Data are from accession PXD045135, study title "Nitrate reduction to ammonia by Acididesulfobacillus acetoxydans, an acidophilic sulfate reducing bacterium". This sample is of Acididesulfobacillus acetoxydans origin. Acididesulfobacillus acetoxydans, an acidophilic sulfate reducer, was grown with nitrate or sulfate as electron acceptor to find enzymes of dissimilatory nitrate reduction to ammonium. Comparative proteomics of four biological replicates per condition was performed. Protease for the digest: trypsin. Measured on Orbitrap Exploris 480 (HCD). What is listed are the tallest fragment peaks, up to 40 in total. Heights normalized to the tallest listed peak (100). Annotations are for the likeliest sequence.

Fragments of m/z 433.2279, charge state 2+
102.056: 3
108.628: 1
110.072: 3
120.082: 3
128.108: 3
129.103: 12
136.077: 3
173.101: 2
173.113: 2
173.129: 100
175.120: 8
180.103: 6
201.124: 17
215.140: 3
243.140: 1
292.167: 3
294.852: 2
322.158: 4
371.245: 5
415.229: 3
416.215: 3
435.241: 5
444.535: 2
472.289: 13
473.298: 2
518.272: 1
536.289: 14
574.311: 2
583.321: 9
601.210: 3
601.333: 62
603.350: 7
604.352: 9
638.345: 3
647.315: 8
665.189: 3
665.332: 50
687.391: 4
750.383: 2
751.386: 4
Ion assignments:
mz,ion
175.12,y1 +R
322.16,y2 +M[+15.9949]
435.24,y3 +L
536.29,y4 +T
665.33,y5 +E
201.12,b2 +SI
472.29,y4-CH4SO
601.33,y5-CH4SO
647.32,y5-H2O
173.13,a2
215.14,TL internal
102.06,Imm-E
Best match: SIETLM[+15.9949]R 99%
Monoisotopic mass: 864.4375 Da; Mass error: +4.3 ppm; Bond coverage: 5 of 6; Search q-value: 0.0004; Source protein: Metal-sensitive transcriptional repressor (DEACI_1020, A0A8S0XVL3); Protein positions: 83-89; Species: Acididesulfobacillus acetoxydans; Order not fixed by the main ion series: S1-I2